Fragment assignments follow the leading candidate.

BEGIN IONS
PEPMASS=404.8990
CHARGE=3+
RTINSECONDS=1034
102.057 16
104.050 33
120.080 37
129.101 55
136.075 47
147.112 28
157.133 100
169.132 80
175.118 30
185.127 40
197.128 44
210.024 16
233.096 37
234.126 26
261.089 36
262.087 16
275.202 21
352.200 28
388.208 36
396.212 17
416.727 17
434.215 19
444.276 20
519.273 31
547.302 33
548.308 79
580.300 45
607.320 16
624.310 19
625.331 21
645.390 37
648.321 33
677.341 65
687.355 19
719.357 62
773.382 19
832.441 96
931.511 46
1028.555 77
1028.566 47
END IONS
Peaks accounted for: 147.11 = y1, 519.27 = y4, 648.32 = y5, 719.36 = y6, 832.44 = y7, 416.73 = y7++, 931.51 = y8, 1028.57 = y9, 185.13 = b2, 129.10 = y1-H2O, 157.13 = a2
Best candidate: AIPVLAEDEKK
How sure: firm
Modifications: none; Molecular formula: C54H93N13O18; Monoisotopic mass: 1211.6762 Da; Mass error: -0.8 ppm; Cleavages seen: 7 of 10; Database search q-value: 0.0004; Measured neutral mass: 1211.675 Da

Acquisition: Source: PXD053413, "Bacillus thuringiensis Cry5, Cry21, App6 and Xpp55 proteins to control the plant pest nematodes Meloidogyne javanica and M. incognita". The analysed material came from Bacillus thuringiensis. The proteins underwent trypsin digestion. Instrument for these spectra: TripleTOF 6600.